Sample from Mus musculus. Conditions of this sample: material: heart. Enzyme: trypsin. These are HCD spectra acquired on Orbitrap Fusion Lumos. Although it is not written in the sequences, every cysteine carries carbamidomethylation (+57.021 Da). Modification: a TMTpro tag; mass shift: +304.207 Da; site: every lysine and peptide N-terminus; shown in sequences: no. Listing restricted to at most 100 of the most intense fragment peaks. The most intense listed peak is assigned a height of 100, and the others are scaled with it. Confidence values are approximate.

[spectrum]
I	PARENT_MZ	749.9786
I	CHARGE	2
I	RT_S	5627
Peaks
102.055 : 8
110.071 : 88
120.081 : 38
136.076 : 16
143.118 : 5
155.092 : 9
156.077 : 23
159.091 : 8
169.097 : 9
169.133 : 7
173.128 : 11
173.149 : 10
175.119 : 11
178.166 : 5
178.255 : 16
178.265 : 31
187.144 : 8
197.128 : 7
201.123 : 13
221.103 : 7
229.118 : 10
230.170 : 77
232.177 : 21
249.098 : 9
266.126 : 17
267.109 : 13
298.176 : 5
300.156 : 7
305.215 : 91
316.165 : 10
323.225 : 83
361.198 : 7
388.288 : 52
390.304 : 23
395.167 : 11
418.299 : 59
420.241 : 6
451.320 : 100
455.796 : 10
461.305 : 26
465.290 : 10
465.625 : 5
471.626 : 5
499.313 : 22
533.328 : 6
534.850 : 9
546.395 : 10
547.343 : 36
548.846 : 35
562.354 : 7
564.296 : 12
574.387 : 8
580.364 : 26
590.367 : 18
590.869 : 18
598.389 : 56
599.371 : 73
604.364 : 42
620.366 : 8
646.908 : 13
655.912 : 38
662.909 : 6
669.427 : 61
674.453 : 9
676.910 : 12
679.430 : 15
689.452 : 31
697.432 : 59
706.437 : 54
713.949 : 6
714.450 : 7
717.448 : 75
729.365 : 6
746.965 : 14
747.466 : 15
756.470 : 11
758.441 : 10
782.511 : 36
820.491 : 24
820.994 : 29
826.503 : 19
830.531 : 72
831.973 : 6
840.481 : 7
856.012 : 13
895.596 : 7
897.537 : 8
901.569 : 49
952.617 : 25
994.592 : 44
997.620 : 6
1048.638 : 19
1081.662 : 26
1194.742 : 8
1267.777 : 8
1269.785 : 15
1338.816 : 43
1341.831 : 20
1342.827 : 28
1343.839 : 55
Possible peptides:
- LEGLLAFK (99%)
Modified residues: only the fixed ones
Molecular formula: C59[13C]14H121N11[15N]4O17
Theoretical neutral mass: 1497.9416 Da
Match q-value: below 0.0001
Neutral mass: 1497.943 Da
Fragment matches: y1 at 451.32, y2 at 598.39, y3 at 669.43, y4 at 782.51, y5 at 895.60, y6 at 952.62, y7 at 1081.66, b1 at 418.30, b2 at 547.34, b3 at 604.36, b4 at 717.45, b5 at 830.53, b6 at 901.57, b7 at 1048.64, a1 at 390.30, a4 at 689.45, internal EGL at 300.16, Imm-E at 102.06, Imm-F at 120.08, whole tag at 305.22